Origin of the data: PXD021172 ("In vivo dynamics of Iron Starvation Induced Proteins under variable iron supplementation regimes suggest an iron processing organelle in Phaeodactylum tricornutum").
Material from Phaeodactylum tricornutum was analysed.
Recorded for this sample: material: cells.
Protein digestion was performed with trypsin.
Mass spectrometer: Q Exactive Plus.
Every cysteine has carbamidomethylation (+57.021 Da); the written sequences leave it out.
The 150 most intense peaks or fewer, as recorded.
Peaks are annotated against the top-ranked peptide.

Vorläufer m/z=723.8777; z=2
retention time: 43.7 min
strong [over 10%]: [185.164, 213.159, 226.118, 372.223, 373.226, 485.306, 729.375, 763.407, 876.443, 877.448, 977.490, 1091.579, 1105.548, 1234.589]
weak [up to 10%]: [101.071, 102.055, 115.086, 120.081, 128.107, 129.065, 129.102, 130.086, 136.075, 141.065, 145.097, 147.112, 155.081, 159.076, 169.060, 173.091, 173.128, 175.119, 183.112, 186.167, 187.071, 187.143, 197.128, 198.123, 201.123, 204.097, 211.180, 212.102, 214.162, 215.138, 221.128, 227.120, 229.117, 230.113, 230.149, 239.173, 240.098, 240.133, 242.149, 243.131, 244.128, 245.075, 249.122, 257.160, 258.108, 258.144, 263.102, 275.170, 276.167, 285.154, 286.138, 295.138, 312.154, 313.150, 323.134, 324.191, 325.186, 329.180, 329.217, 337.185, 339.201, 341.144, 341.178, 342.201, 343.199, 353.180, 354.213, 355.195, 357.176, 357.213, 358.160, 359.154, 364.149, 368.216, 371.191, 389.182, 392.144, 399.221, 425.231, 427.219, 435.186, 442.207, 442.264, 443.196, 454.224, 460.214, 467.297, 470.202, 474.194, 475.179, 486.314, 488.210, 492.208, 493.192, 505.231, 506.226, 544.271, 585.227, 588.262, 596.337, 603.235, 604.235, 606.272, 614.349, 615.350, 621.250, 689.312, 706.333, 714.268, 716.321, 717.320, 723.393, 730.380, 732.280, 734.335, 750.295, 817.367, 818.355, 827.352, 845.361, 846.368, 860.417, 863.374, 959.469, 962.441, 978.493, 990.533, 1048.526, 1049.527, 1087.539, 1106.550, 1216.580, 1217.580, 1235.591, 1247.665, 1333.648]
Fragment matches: 147.112 -> y1 +K; 275.170 -> y2 +Q; 372.223 -> y3 +P; 485.306 -> y4 +L; 614.349 -> y5 +E; 729.375 -> y6 +D; 876.443 -> y7 +F; 977.490 -> y8 +T; 1048.526 -> y9 +A; 1105.548 -> y10 +G; 1234.589 -> y11 +E; 1333.648 -> y12 +V; 213.159 -> b2 +LV; 342.201 -> b3 +E; 399.221 -> b4 +G; 962.441 -> b9; 129.102 -> y1-18; 130.086 -> y1-17; 257.160 -> y2-18; 258.144 -> y2-17; 354.213 -> y3-18; 355.195 -> y3-17; 467.297 -> y4-18; 596.337 -> y5-18; 1087.539 -> y10-18; 544.271 -> y10-18^2; 1216.580 -> y11-18; 324.191 -> b3-18; 185.164 -> a2; 129.065 -> internal GA; 145.097 -> internal AT-28; 155.081 -> internal AT-18; 159.076 -> internal EG-28; 169.060 -> internal EG-18; 173.091 -> internal AT; 187.071 -> internal EG; 198.123 -> internal PQ-28; 201.123 -> internal VE-28; 212.102 -> internal GAT-18; 215.138 -> internal EL-28; 221.128 -> internal TF-28; 226.118 -> internal PQ; 229.117 -> internal VE; 230.113 -> internal GAT; 240.098 -> internal EGA-18; 243.131 -> internal EL; 245.075 -> internal DE; 249.122 -> internal TF; 258.108 -> internal EGA; 263.102 -> internal FD; 286.138 -> internal VEG; 339.201 -> internal LPQ; 357.176 -> internal VEGA; 358.160 -> internal DEL; 359.154 -> internal EGAT; 364.149 -> internal TFD; 392.144 -> internal FDE; 435.186 -> internal ATFD; 493.192 -> internal TFDE; 505.231 -> internal FDEL; 101.071 -> Imm-Q; 102.055 -> Imm-E; 120.081 -> Imm-F; 186.167 -> a2 isotope; 214.162 -> b2 isotope; 227.120 -> internal PQ isotope; 373.226 -> y3 isotope; 486.314 -> y4 isotope; 615.350 -> y5 isotope; 730.380 -> y6 isotope; 877.448 -> y7 isotope; 978.493 -> y8 isotope; 1049.527 -> y9 isotope; 1106.550 -> y10 isotope; 1217.580 -> y11-18 isotope; 1235.591 -> y11 isotope
Proposed sequence: LVEGATFDELPQK
Confidence: 99%
Elemental formula: C65H103N15O22 | Precursor mass error: +0.4 ppm | Cleavages seen: 12 of 12 | Protein match: ATP synthase subunit gamma, mitochondrial (PHATRDRAFT_18398, B7FTE2) | Order not fixed by the main ion series: none